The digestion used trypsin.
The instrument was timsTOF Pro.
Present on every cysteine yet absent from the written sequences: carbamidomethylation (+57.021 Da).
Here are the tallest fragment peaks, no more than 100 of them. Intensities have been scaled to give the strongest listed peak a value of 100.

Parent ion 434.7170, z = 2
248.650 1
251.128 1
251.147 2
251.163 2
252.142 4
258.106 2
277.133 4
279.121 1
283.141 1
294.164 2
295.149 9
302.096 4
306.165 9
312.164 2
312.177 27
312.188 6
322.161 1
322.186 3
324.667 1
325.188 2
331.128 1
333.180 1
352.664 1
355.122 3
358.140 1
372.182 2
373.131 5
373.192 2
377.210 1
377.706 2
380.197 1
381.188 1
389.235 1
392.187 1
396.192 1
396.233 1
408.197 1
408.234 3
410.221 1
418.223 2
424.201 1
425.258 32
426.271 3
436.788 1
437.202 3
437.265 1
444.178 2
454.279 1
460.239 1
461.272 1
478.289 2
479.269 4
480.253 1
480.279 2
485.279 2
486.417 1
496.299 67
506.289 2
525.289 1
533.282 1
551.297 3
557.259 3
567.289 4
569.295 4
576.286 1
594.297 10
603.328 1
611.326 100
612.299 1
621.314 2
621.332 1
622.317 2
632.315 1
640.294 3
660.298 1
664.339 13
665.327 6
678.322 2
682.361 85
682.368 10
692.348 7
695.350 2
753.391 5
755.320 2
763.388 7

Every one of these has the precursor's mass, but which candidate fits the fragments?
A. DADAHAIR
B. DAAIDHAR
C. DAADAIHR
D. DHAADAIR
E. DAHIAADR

Answer C: DAADAIHR.

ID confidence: 0.99
Fragment matches: y5 at 611.326, y6 at 682.361, y4 at 496.299, y3 at 425.258, y2 at 312.177, y6-H2O at 664.339, y5-NH3 at 594.297, y5++ at 306.165, y2-NH3 at 295.149, y6-NH3 at 665.327, b4 at 373.131, y7 at 753.391, y4-NH3 at 479.269, int(AIH) at 322.186, b4-H2O at 355.122, b6 at 557.259, y3-NH3 at 408.234, y2-H2O at 294.164, b3 at 258.106, y4-H2O at 478.289, b5 at 444.178, y7++ at 377.210, y4++ at 248.650